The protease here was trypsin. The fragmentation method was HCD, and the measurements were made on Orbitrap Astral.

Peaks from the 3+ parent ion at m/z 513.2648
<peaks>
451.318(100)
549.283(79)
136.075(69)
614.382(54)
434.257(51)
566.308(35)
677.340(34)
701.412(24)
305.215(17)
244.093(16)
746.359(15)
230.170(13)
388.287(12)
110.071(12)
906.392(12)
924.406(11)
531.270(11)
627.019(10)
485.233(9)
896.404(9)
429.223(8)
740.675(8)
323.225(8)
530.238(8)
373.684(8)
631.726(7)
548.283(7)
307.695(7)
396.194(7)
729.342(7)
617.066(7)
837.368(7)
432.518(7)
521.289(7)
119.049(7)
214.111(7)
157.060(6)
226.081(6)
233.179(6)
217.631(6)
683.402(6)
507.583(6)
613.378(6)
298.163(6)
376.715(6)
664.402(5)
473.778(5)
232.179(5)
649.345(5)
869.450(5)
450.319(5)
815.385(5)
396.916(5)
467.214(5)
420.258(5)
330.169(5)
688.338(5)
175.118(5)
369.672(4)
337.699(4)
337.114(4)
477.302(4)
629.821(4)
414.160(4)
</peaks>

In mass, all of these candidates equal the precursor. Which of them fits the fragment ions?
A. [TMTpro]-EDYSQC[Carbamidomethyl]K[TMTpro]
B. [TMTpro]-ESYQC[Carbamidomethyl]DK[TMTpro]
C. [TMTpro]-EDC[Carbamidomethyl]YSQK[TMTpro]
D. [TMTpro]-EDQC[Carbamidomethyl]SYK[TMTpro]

It is D, [TMTpro]-EDQC[Carbamidomethyl]SYK[TMTpro]. How many b and y ions does each candidate match? 3 for A, 3 for B, 3 for C and 9 for D.

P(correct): 99%
Peak identities: 136.075 -> Y immonium; 244.093 -> internal DQ; 305.215 -> whole tag; 307.695 -> y(2)^2; 434.257 -> b(1); 451.318 -> y(1); 521.289 -> a(2); 531.270 -> b(2)-18; 549.283 -> b(2); 614.382 -> y(2); 649.345 -> a(3); 677.340 -> b(3); 683.402 -> y(3)-18; 701.412 -> y(3); 837.368 -> b(4); 896.404 -> a(5); 906.392 -> b(5)-18; 924.406 -> b(5)